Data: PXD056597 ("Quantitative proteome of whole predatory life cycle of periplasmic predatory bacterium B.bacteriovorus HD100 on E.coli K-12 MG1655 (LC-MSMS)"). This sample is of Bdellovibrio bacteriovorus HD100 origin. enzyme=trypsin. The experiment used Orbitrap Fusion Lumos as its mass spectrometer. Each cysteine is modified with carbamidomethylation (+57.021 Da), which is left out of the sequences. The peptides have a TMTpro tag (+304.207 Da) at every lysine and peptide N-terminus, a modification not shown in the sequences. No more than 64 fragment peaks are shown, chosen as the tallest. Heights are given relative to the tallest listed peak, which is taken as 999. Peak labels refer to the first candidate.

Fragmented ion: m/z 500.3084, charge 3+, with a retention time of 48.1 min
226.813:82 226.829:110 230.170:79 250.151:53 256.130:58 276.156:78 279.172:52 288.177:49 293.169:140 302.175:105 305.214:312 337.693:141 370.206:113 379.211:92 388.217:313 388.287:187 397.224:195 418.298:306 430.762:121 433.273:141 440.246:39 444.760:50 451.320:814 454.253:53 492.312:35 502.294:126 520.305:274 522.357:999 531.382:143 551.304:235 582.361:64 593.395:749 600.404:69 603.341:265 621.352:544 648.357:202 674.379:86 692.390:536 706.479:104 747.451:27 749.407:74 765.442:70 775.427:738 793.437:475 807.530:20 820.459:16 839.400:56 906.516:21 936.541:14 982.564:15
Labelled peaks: y1 at 451.320, y2 at 522.357, y3 at 593.395, y4 at 706.479, y5 at 807.530, b2 at 433.273, b3 at 520.305, b4 at 621.352, b5 at 692.390, b6 at 793.437, b7 at 906.516, b3-H2O at 502.294, b4-H2O at 603.341, b5-H2O at 674.379, b6-H2O at 775.427, a3 at 492.312, a6 at 765.442, tag ion at 305.214
Ranking:
1) AGSTATLAAK (firm, 99%)
Molecular formula: C53[13C]14H117N13[15N]4O20 | Theoretical neutral mass: 1497.9012 Da | Share of listed intensity explained: 65% | Backbone bonds with an ion: 8 of 9 | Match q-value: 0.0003 | Taxon: Bdellovibrio bacteriovorus | Observed mass: 1497.903 Da | Order not fixed by the main ion series: A1-G2